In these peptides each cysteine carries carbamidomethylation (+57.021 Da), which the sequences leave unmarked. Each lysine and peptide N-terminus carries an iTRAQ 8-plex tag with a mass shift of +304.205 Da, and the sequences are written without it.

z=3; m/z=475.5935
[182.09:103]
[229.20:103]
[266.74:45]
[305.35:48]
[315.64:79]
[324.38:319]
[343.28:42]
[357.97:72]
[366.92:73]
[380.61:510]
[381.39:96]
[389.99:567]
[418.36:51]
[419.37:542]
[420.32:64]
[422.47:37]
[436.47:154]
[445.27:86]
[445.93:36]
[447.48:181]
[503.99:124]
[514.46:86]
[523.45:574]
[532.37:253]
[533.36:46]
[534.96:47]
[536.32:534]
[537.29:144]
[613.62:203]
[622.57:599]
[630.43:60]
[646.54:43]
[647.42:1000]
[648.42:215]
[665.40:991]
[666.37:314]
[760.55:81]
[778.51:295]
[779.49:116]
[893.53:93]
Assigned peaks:
y1 182.09
y4 536.32
y5 665.40
y6 778.51
y6^2 389.99
y7 893.53
y7^2 447.48
y8^2 503.99
b1 419.37
b2 532.37
b2^2 266.74
b3 647.42
b4 760.55
b4^2 380.61
b5^2 445.27
b6^2 523.45
b8^2 622.57
b3-NH3 630.43
b5-H2O^2 436.47
b8-H2O^2 613.62
b3^2 or y5-H2O^2 324.38
b6-H2O^2 or b2-H2O 514.46
b1 M+1 420.32
b2 M+1 533.36
y4 M+1 537.29
b3 M+1 648.42
y5 M+1 666.37
y6 M+1 779.49
Sequence: NLDIERPTY
Match probability: 99%
Other contenders: none in contention
Modified residues: only the fixed ones
Elemental formula: C56[13C]7H101N16[15N]O20
Monoisotopic mass: 1423.7614 Da
Error: -1.9 ppm
Matched intensity: 92%
Backbone bonds with an ion: 7 of 8
Specificity: one end was not made by the enzyme
Residues the ladder does not order: P7-T8

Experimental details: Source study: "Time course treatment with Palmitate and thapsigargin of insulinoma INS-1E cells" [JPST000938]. Species of origin: Rattus rattus. The proteins underwent trypsin digestion. Instrument: LTQ Orbitrap Velos; fragmentation: CID. Low-resolution MS/MS; allow 0.5 m/z on fragment masses.